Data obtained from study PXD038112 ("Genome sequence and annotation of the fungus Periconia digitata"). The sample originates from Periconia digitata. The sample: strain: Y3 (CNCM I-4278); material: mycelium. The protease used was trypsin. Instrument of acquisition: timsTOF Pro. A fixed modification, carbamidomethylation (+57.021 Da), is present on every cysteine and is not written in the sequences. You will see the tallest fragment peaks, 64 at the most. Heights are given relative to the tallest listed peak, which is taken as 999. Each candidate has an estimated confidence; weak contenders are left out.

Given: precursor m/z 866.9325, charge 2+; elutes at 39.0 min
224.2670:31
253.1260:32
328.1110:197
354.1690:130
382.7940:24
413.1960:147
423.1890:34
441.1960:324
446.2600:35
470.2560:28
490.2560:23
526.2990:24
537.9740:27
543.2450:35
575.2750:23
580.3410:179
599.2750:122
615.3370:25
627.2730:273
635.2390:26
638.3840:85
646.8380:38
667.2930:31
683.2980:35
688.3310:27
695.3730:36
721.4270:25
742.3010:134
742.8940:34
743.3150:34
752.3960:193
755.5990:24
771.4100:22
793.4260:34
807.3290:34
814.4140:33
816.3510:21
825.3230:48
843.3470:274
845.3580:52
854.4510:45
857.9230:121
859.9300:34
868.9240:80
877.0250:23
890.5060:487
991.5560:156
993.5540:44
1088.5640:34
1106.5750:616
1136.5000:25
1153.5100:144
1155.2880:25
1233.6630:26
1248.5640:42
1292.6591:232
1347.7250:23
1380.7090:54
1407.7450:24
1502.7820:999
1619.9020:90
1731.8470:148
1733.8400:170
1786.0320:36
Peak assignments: y(2) +PH = 253.1260 | y(5) +LIT = 580.3410 | y(8) +PNV = 890.5060 | y(9) +T = 991.5560 | y(10) +D = 1106.5750 | y(11) +W = 1292.6591 | y(11)^2+ = 646.8380 | y(13) +PL = 1502.7820 | b(3) +DDP = 328.1110 | b(4) +L = 441.1960 | b(5) +W = 627.2730 | b(6) +D = 742.3010 | b(7) +T = 843.3470 | b(10) +PNV = 1153.5100 | y(10)-18 = 1088.5640 | y(13)-18^2+ = 742.8940 | b(4)-18 = 423.1890 | a(5) = 599.2750 | precursor-18^2+ = 857.9230 | internal PNVLIT = 638.3840
Proposed peptide: DDPLWDTPNVLITPH (99%)
Modified residues: none | Molecular formula: C79H117N19O25 | Mass error: +2.1 ppm | Backbone bonds with an ion: 8 of 14 | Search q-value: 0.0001 | Taxon: Periconia digitata | Neutral mass: 1731.850 Da | Termini: one end was not made by the enzyme | Order not shown by the fragments: P8-V10, L11-T13, P14-H15